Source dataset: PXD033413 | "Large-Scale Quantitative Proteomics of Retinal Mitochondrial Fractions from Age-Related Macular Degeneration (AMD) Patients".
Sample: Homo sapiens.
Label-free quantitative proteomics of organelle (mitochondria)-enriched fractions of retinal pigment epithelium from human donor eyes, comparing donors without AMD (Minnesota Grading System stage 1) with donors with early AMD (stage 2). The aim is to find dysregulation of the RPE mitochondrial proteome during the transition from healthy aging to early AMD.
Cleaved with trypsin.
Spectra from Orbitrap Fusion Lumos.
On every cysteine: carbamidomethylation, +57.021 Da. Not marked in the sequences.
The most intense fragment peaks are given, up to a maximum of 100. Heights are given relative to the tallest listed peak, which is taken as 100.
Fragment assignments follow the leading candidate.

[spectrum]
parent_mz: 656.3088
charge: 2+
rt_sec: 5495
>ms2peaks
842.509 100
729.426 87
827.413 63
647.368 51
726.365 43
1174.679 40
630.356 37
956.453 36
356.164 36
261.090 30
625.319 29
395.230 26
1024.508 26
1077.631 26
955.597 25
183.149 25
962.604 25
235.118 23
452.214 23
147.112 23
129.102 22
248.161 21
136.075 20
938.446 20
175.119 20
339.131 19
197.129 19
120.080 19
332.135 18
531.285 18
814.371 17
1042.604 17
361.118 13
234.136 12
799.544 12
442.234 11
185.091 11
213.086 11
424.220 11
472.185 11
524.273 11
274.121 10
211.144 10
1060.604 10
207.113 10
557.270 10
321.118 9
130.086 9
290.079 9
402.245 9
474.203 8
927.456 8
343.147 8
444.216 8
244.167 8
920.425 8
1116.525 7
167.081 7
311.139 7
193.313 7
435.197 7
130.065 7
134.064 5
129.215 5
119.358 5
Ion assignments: Imm-F at 120.080; y1-H2O at 129.102; y1-NH3 at 130.086; y1 at 147.112; a2 at 197.129; b2-H2O at 207.113; y2 at 248.161; b3 at 356.164; y3 at 395.230; y4 at 524.273; y5 at 625.319; y6 at 726.365; y7 at 827.413; y8-H2O at 938.446; y8 at 956.453
Proposed sequence: [Gln->pyro-Glu]-QLMETTTEFTK 0.99
Monoisotopic mass: 1310.6064 Da
Order not shown by the fragments: Q1-M3
Probable co-eluting peptide: DGPSLLVVEQVR/2 at m/z 656.37, with y1 at 175.119; y3 at 402.245; y4 at 531.285; y5 at 630.356; y6 at 729.426; y7 at 842.509; y8 at 955.597